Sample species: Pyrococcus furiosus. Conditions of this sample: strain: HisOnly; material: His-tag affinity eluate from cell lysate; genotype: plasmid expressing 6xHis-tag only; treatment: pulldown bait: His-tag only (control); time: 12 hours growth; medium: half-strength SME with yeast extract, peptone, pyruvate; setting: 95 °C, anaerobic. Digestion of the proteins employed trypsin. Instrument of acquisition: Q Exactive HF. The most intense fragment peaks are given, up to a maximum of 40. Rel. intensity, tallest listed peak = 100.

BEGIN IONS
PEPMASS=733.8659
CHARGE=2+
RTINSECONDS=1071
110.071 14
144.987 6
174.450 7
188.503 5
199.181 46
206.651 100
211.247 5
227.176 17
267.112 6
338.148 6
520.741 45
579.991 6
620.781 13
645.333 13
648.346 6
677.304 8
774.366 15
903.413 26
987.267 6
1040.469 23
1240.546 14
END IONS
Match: IIAEHEEELNNR
Conf.: fairly high, 90%
Other candidates: none in contention
Mass error: +0.8 ppm
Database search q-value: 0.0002
Observed mass: 1465.717 Da
Annotated peaks: {"y5": 645.333, "y6": 774.366, "y7": 903.413, "y8": 1040.469, "y8(2+)": 520.741, "y10": 1240.546, "y10(2+)": 620.781, "b2": 227.176, "a2": 199.181, "internal-AEH": 338.148, "imm H": 110.071}